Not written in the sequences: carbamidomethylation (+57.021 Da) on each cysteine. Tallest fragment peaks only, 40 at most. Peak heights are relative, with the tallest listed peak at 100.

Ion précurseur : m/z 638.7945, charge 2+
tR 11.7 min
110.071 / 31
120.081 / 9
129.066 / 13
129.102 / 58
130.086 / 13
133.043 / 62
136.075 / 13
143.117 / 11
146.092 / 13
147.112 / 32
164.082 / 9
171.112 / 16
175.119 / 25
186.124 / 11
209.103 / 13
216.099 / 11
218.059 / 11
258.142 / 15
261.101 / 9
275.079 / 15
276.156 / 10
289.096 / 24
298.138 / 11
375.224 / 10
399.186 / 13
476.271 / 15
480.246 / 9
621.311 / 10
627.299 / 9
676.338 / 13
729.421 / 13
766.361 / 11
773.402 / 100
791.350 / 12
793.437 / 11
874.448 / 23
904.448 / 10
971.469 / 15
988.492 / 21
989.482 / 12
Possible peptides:
* AGCNTPAETVEK, 0.99
Modifications: only the fixed ones; Elemental formula: C51H85N15O21S; Precursor error: -1.6 ppm; Matched intensity: 66%; Observed mass: 1275.574 Da; Specificity: one end was not made by the enzyme
Fragment matches:
773.402,y7
133.043,imm. C(cam)
129.102,y1-H2O
147.112,y1
289.096,b3
874.448,y8
988.492,y9
275.079,CN internal
258.142,y2-H2O
476.271,y4
971.469,y9-NH3
129.066,b2
130.086,y1-NH3
399.186,TPAE internal
298.138,PAE internal
218.059,GC internal
216.099,NT internal
276.156,y2
375.224,y3
261.101,a3
627.299,PAETVE internal

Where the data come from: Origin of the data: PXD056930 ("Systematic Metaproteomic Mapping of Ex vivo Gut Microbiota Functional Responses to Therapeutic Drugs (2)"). Conditions of this sample: organism: human gut metagenome; material: feces (ex vivo cultured gut microbiota). Protease for the digest: trypsin. Fragment spectra were generated by HCD and measured on Orbitrap Exploris 480.